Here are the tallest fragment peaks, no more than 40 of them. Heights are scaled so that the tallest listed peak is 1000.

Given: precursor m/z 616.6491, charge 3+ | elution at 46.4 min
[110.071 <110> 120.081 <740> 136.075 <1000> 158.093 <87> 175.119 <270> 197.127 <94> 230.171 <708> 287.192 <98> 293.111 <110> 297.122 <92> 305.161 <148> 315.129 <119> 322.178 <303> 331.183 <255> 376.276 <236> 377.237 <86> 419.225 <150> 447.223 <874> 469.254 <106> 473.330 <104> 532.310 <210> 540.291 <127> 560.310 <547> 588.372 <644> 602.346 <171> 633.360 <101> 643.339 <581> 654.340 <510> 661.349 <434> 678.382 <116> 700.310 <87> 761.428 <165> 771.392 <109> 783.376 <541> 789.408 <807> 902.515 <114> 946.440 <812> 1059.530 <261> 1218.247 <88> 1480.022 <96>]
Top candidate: (tmt)-GC(cam)LTQLYENAFFR
Match probability: 0.99
Could also be: none
Mods: a TMT 6/10/11-plex tag on the N-terminus and carbamidomethylation on C2; Molecular formula: C81[13C]4H127N20[15N]O23S; Error: +0.9 ppm; Share of listed intensity explained: 77%; Bonds covered: 11 of 12; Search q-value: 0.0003; Taxon: Homo sapiens; Observed mass: 1846.925 Da; Specificity: one end was not made by the enzyme; Order taken from the database: none
Peak assignments: F immonium (120.08); Y immonium (136.08); y1-NH3 (158.09); y1 (175.12); intact tag (230.17); b1 (287.19); int. YE (293.11); y2-NH3 (305.16); int. ENA (315.13); a2 (419.23); b2 (447.22); y3 (469.25); a3 (532.31); y4 (540.29); b3 (560.31); a4 (633.36); b4-H2O (643.34); y5 (654.34); b4 (661.35); b5-H2O (771.39); y6 (783.38); b5 (789.41); y7 (946.44); y8 (1059.53)

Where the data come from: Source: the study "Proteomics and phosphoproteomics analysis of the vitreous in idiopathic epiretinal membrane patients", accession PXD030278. The origin of the sample is Homo sapiens. Vitreous lysed with protease and phosphatase inhibitors, acetone-precipitated, trypsin-digested, TMT-labelled, high-pH RP fractionated into 9 fractions, IMAC phosphopeptide enrichment; nanoLC-MS/MS on Orbitrap Exploris 480 with FAIMS, DDA HCD. Sample details: material: vitreous humor. Digest: trypsin. Instrument = Orbitrap Exploris 480; fragmentation = HCD.